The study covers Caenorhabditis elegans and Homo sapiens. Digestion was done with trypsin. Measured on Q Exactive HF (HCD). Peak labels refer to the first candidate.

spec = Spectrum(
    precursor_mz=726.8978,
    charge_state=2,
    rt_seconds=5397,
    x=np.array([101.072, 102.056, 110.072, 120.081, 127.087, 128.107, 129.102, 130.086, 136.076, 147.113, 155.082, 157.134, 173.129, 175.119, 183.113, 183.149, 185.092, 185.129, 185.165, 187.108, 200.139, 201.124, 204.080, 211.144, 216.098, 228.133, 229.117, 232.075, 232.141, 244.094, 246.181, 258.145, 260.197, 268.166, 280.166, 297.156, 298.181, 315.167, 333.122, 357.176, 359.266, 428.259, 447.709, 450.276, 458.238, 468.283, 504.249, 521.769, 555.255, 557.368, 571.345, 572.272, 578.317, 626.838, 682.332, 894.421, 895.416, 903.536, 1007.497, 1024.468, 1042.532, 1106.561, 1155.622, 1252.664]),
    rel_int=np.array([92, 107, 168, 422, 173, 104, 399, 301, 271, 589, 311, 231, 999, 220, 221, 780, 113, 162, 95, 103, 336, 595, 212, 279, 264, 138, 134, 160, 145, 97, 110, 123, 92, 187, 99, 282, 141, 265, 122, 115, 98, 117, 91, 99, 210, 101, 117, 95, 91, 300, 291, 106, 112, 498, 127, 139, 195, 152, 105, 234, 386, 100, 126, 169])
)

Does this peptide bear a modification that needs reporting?
Nope.

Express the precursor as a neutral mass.
First m/z − 1.00728, then × 2: 1451.781 Da.

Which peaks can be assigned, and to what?
147.11: y1; 246.18: y2; 359.27: y3; 571.35: y5; 1042.53: y9; 521.77: y9^2; 1155.62: y10; 578.32: y10^2; 1252.66: y11; 626.84: y11^2; 201.12: b2; 468.28: b5; 129.10: y1-18; 130.09: y1-17; 183.11: b2-18; 280.17: b3-18; 450.28: b5-18; 173.13: a2; 268.17: int PLG; 682.33: int PLGYNH; 110.07: imm. H; 136.08: imm. Y

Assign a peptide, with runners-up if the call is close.
SLPLGYNHPDLVK
Estimated confidence: 99%

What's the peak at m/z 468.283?
m/z 468.283, ion b5, the first 5 residues (SLPLG), charge 1+.

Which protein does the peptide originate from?
Probable 4-aminobutyrate aminotransferase, mitochondrial (gta-1, Q21217, Caenorhabditis elegans), residues 86 to 98.

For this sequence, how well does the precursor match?
Theoretical m/z = 726.8959, thus error = +2.6 ppm.

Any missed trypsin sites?
The peptide contains none.